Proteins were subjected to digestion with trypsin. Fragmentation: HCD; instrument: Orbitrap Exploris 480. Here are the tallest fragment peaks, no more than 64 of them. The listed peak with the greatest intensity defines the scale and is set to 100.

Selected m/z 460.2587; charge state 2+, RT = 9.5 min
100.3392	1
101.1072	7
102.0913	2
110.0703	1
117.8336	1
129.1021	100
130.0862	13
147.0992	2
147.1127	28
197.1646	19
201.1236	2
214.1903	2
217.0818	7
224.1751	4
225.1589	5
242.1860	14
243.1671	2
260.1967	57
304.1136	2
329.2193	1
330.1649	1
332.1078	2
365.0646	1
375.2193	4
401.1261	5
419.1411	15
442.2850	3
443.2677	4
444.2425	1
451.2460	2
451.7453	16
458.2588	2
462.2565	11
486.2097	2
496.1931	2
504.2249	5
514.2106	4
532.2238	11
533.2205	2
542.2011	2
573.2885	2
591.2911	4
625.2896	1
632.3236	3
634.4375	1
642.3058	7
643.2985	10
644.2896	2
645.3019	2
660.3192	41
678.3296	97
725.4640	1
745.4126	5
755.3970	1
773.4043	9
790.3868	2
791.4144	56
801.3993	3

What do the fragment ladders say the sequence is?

Precursor at m/z 460.2587 and 2+, hence neutral mass 918.503 Da.

The y ladder begins at 19.018 (water plus a proton) and is read from the C-terminus:
y1 147.1127: +128.0949 = K
y2 260.1967: +113.0840 = L/I
y3 375.2193: +115.0226 = D
y4 462.2565: +87.0372 = S
y6 678.3296: +216.0731 = perhaps D + T, or E + S (order unknown)
y7 791.4144: +113.0848 = L/I
Spacing between the final y ion and MH+: 128.10 = K

Beginning at a proton (1.007), read the b ions from the N-terminus:
b2 242.1860: +241.1787 = perhaps K + L/I (order unknown)
b3 329.2193: +87.0333 = S
b4 458.2588: +129.0395 = E
b6 660.3192: +202.0604 = perhaps A + M, or C + V, or D + S (order unknown)
b7 773.4043: +113.0851 = L/I
Going from the last b ion to the whole peptide (MH+ minus water): 128.10 = K

Spectrum assigned to KISESDLK (calc. 918.502 Da). The ladders do not distinguish L from I.

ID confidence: 99%
Fragment annotation:
| m/z | ion |
|---|---|
| 129.1021 | y(1)-H2O |
| 678.3296 | y(6) |
| 260.1967 | y(2) |
| 791.4144 | y(7) |
| 660.3192 | b(6) |
| 147.1127 | y(1) |
| 451.7453 | p-NH3^2 |
| 419.1411 | int(SESD) |
| 242.1860 | b(2) |
| 130.0862 | y(1)-NH3 |
| 462.2565 | y(4) |
| 643.2985 | b(6)-NH3 |
| 773.4043 | b(7) |
| 101.1072 | a(1) |
| 217.0818 | int(SE) |
| 642.3058 | b(6)-H2O |
| 745.4126 | a(7) |
| 225.1589 | b(2)-NH3 |
| 375.2193 | y(3) |
| 224.1751 | b(2)-H2O |
| 632.3236 | a(6) |
| 214.1903 | a(2) |
| 304.1136 | int(SES) |
| 332.1078 | int(ESD) |
| 243.1671 | y(2)-NH3 |
| 458.2588 | b(4) |
| 573.2885 | y(5)-H2O |
| 201.1236 | int(IS) |
| 329.2193 | b(3) |
| 755.3970 | b(7)-H2O |
| 444.2425 | y(4)-H2O |
| 330.1649 | int(ISE) |